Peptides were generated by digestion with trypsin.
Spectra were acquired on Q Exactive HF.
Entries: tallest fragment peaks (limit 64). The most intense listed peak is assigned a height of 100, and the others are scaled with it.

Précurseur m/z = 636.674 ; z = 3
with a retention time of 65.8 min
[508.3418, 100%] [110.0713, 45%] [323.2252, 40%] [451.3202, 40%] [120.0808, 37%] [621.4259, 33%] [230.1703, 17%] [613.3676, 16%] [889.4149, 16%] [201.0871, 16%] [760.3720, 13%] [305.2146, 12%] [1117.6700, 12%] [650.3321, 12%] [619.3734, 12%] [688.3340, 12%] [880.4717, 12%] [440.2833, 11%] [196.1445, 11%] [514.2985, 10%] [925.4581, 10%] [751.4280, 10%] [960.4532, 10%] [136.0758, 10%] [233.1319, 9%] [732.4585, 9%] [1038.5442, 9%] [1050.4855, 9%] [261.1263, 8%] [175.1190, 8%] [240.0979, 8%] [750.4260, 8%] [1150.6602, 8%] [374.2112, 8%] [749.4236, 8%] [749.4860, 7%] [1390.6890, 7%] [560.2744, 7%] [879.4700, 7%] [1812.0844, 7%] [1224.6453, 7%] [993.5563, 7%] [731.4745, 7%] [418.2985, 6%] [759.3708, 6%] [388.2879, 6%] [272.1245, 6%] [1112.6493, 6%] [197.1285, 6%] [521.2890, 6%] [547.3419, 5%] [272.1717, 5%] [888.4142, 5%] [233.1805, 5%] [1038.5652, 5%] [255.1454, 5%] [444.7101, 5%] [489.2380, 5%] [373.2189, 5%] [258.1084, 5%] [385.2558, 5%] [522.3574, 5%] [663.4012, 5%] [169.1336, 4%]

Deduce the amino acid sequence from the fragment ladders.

Precursor record: m/z 636.674 | charge 3+ | neutral mass 1907.000 Da.

y series, read from the C-terminus, starting from water plus a proton (19.018):
y1 451.3202: +432.3024 = K(+304.21)
y2 508.3418: +57.0216 = G
y3 621.4259: +113.0841 = L/I
y4 749.4860: +128.0601 = Q
Remaining mass between the last y ion and MH+: 1158.52 = residues left unassigned

From the N-terminus, the b series, with one proton (1.007) as its origin:
b2 261.1263: +260.1190 = maybe L/I + M(+15.99), or P + Y; order not shown
b3 374.2112: +113.0849 = L/I
b4 489.2380: +115.0268 = D
b5 560.2744: +71.0364 = A
b6 688.3340: +128.0596 = Q
b7 759.3708: +71.0368 = A
b8 888.4142: +129.0434 = E

From b 888.4142, y 749.4860 and the neutral mass: 271.11 = maybe D + R; order not shown

These singly charged ions give only part of the sequence: <gap 260.1190>LDAQAE<gap 271.11>QLGK[TMTpro]. Any L could be I.

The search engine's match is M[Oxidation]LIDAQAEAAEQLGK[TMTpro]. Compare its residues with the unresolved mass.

M[Oxidation]L weighs 260.119, for the gap of 260.1190.
AAE weighs 271.117, for the gap of 271.11.
Its calculated mass is 1906.999 Da, and the precursor gives 1907.000.

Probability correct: 0.99
Peak labels: 197.13 [b2-CH4SO], 233.13 [a2], 261.13 [b2], 272.12 [AEA internal], 305.21 [cleaved tag], 374.21 [b3], 451.32 [y1], 489.24 [b4], 508.34 [y2], 560.27 [b5], 621.43 [y3], 688.33 [b6], 731.47 [y4-H2O], 732.46 [y4-NH3], 749.49 [y4], 759.37 [b7], 888.41 [b8]